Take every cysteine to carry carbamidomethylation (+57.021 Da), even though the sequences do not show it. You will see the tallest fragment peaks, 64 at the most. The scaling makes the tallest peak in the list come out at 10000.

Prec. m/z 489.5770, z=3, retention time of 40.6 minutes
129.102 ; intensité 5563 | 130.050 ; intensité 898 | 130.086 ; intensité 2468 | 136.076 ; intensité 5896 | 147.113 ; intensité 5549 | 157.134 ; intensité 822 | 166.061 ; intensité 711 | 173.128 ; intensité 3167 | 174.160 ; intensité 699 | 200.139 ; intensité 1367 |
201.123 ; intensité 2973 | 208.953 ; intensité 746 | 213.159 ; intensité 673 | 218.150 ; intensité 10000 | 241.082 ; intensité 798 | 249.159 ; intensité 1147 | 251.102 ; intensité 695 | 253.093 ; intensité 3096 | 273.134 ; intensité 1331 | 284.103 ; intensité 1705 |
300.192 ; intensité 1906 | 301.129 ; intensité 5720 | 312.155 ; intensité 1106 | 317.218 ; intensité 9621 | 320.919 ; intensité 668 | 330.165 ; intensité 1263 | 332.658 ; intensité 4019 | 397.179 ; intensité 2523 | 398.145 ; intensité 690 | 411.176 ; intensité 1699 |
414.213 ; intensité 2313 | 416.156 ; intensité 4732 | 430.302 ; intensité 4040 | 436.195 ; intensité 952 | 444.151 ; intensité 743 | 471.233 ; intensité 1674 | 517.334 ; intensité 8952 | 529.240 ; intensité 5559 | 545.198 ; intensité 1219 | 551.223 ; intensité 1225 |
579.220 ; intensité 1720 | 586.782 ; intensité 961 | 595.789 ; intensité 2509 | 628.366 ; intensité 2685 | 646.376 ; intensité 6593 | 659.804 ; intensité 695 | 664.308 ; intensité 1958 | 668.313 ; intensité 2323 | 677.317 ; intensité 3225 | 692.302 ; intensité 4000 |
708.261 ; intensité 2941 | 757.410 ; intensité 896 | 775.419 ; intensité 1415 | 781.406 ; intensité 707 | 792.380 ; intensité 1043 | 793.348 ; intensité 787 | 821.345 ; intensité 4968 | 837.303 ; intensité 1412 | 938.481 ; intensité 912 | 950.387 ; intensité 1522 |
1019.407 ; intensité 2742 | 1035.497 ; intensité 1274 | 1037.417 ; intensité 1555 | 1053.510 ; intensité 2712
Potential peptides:
#1 IYHDYEESIVAK, confident, 99%
Modified residues: none; Molecular formula: C67H99N15O22; Calculated monoisotopic mass: 1465.7089 Da; Error: +0.2 ppm; Cleavages seen: 11 of 11; From protein: Farnesyl pyrophosphate synthase (ERG20, A0A1D8PH78); Species: Candida albicans; Neutral mass: 1465.709 Da
Annotated peaks:
129.102 ; intensité 5563 [y1-H2O] | 130.050 ; intensité 898 [n/a] | 130.086 ; intensité 2468 [y1-NH3] | 136.076 ; intensité 5896 [Y immonium] | 147.113 ; intensité 5549 [y1] | 157.134 ; intensité 822 [n/a] | 166.061 ; intensité 711 [n/a] | 173.128 ; intensité 3167 [n/a] | 174.160 ; intensité 699 [n/a] | 200.139 ; intensité 1367 [y2-H2O] |
201.123 ; intensité 2973 [y2-NH3] | 208.953 ; intensité 746 [n/a] | 213.159 ; intensité 673 [IV internal] | 218.150 ; intensité 10000 [y2] | 241.082 ; intensité 798 [n/a] | 249.159 ; intensité 1147 [a2] | 251.102 ; intensité 695 [n/a] | 253.093 ; intensité 3096 [HD internal] | 273.134 ; intensité 1331 [YH-CO internal] | 284.103 ; intensité 1705 [n/a] |
300.192 ; intensité 1906 [y3-NH3] | 301.129 ; intensité 5720 [YH internal] | 312.155 ; intensité 1106 [ESI-H2O internal] | 317.218 ; intensité 9621 [y3] | 320.919 ; intensité 668 [n/a] | 330.165 ; intensité 1263 [ESI internal] | 332.658 ; intensité 4019 [n/a] | 397.179 ; intensité 2523 [n/a] | 398.145 ; intensité 690 [n/a] | 411.176 ; intensité 1699 [b6^2] |
414.213 ; intensité 2313 [b3] | 416.156 ; intensité 4732 [YHD internal] | 430.302 ; intensité 4040 [y4] | 436.195 ; intensité 952 [n/a] | 444.151 ; intensité 743 [n/a] | 471.233 ; intensité 1674 [n/a] | 517.334 ; intensité 8952 [y5] | 529.240 ; intensité 5559 [b4] | 545.198 ; intensité 1219 [HDYE internal] | 551.223 ; intensité 1225 [n/a] |
579.220 ; intensité 1720 [YHDY internal] | 586.782 ; intensité 961 [y10-H2O^2] | 595.789 ; intensité 2509 [y10^2] | 628.366 ; intensité 2685 [y6-H2O] | 646.376 ; intensité 6593 [y6] | 659.804 ; intensité 695 [n/a] | 664.308 ; intensité 1958 [a5] | 668.313 ; intensité 2323 [y11-H2O^2] | 677.317 ; intensité 3225 [y11^2] | 692.302 ; intensité 4000 [b5] |
708.261 ; intensité 2941 [n/a] | 757.410 ; intensité 896 [y7-H2O] | 775.419 ; intensité 1415 [y7] | 781.406 ; intensité 707 [n/a] | 792.380 ; intensité 1043 [n/a] | 793.348 ; intensité 787 [a6] | 821.345 ; intensité 4968 [b6] | 837.303 ; intensité 1412 [n/a] | 938.481 ; intensité 912 [y8] | 950.387 ; intensité 1522 [b7] |
1019.407 ; intensité 2742 [b8-H2O] | 1035.497 ; intensité 1274 [y9-H2O] | 1037.417 ; intensité 1555 [b8] | 1053.510 ; intensité 2712 [y9]

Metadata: Species of origin: Candida albicans. Biofilm EVs (20 µg protein) lysed in SDS with sonication, TCA precipitated, SP3 bead cleanup, DTT/IAA, Trypsin/Lys-C digestion; nanoLC (PepMap C18) coupled to Q Exactive, data-dependent MS/MS, Mascot search against Swiss-Prot Fungi. Recorded for this sample: strain: SC5314; material: biofilm-derived extracellular vesicles; medium: RPMI 1640 with HEPES; time: 48 h biofilm growth. Peptides were generated by digestion with trypsin. Instrument of acquisition: Q Exactive HF.